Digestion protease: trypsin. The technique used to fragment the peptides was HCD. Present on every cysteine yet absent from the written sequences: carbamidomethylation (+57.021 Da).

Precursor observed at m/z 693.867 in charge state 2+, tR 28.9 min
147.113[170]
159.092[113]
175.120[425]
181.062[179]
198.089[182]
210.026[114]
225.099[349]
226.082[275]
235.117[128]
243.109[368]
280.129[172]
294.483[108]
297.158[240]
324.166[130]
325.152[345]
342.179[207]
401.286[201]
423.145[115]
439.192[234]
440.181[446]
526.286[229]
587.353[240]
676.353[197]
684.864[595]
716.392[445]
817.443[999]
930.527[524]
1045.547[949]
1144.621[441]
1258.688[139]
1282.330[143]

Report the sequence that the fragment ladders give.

The precursor has m/z 693.867 and charge 2+, which gives a neutral mass of 1385.719 Da.

The y series goes from the C-terminus, and its starting value is water plus a proton (19.018):
y1 175.120: +156.102 = R
y3 401.286: +226.166 = maybe L/I + L/I
y(n) 587.353: +186.067 = a gap, perhaps W, or A + D, or E + G
y(n) 716.392: +129.039 = E
y(n) 817.443: +101.051 = T
y(n) 930.527: +113.084 = L/I
y(n) 1045.547: +115.020 = D
y(n) 1144.621: +99.074 = V
From the final y ion to the whole peptide (MH+): 242.11 = a gap, perhaps N + Q

b series (read from the N-terminus; start 1.007, a proton):
b2 243.109: +242.102 = a gap, perhaps N + Q
b3 342.179: +99.070 = V

Reading, N- to C-terminus: [gap 242.102]VDLTE[gap 186.067][gap 226.166]R (unresolved stretches are given as masses). Each L may be isoleucine.

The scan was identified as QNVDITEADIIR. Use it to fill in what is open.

QN accounts for the 242.102 gap (calc. 242.102).
AD accounts for the 186.067 gap (calc. 186.064).
II accounts for the 226.166 gap (calc. 226.168).
Calculated mass 1385.715 Da; observed 1385.719 Da.

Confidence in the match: high, 99%
Fragment matches: y1 +R 175.120; y3 +II 401.286; y5 +AD 587.353; y6 +E 716.392; y7 +T 817.443; y8 +I 930.527; y9 +D 1045.547; y10 +V 1144.621; b2 +QN 243.109; b3 +V 342.179; b2-H2O 225.099; b2-NH3 226.082; b3-H2O 324.166; b3-NH3 325.152; b4-H2O 439.192; b4-NH3 440.181; parent-H2O²⁺ 684.864